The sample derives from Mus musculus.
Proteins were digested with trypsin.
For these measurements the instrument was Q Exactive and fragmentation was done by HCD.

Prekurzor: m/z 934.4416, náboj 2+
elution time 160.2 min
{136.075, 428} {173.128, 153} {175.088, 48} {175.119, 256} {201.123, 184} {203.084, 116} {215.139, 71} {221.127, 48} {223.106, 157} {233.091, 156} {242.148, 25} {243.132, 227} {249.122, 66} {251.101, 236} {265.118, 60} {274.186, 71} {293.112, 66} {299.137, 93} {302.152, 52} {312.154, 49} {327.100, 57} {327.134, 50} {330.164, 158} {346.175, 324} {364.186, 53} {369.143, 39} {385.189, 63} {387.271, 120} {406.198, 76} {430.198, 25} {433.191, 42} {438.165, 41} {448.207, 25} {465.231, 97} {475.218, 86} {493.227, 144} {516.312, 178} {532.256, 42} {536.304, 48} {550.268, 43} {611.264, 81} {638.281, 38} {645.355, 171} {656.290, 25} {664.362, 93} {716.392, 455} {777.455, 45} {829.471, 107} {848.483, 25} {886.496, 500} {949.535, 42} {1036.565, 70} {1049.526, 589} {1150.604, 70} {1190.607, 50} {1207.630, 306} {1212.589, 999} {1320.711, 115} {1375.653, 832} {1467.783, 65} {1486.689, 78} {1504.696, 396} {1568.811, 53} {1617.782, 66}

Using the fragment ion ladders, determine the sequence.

Neutral mass 1866.869 Da (precursor m/z 934.4416, 2+).

y ions: C-terminus first, starting mass water plus a proton (19.018):
y1 175.119: +156.101 = R
y2 274.186: +99.067 = V
y3 387.271: +113.085 = L/I
y4 516.312: +129.041 = E
y5 645.355: +129.043 = E
y6 716.392: +71.037 = A
y7 829.471: +113.079 = L/I
y8 886.496: +57.025 = G
y9 1049.526: +163.030 = M(+31.99)
y10 1212.589: +163.063 = Y
y11 1375.653: +163.064 = Y
y12 1504.696: +129.043 = E
y13 1617.782: +113.086 = L/I
Subtracting the last y ion from MH+: 250.09 = a gap consistent with S + Y

The b series goes from the N-terminus, and its starting value is a proton (1.007):
b2 251.101: +250.094 = a gap consistent with S + Y
b3 364.186: +113.085 = L/I
b4 493.227: +129.041 = E
b5 656.290: +163.063 = Y

Putting the steps together: <gap 250.094>LEYYM[+31.9898]GLAEELVR. This is not a full sequence. L = Leu or Ile.

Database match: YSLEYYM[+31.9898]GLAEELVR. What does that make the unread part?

- YS: calculated 250.095, observed 250.094
Its calculated mass is 1866.871 Da, and the precursor gives 1866.869.

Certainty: 0.90
Interpreted peaks:
| m/z | ion |
|---|---|
| 136.075 | Y immonium |
| 173.128 | int(SL-CO) |
| 175.119 | y1 |
| 201.123 | int(SL) |
| 215.139 | int(LE-CO) |
| 223.106 | a2 |
| 233.091 | b2-H2O |
| 242.148 | int(GLA) |
| 243.132 | int(LE) |
| 251.101 | b2 |
| 265.118 | int(EY-CO) |
| 274.186 | y2 |
| 293.112 | int(EY) |
| 299.137 | int(YY-CO) |
| 312.154 | int(SLE-H2O) |
| 327.100 | int(YM[+31.9898]) |
| 327.134 | int(YY) |
| 330.164 | int(SLE) |
| 346.175 | b3-H2O |
| 364.186 | b3 |
| 387.271 | y3 |
| 406.198 | int(LEY) |
| 465.231 | a4 |
| 475.218 | b4-H2O |
| 493.227 | b4 |
| 516.312 | y4 |
| 638.281 | b5-H2O |
| 645.355 | y5 |
| 656.290 | b5 |
| 716.392 | y6 |
| 829.471 | y7 |
| 886.496 | y8 |
| 1049.526 | y9 |
| 1212.589 | y10 |
| 1375.653 | y11 |
| 1486.689 | y12-H2O |
| 1504.696 | y12 |
| 1617.782 | y13 |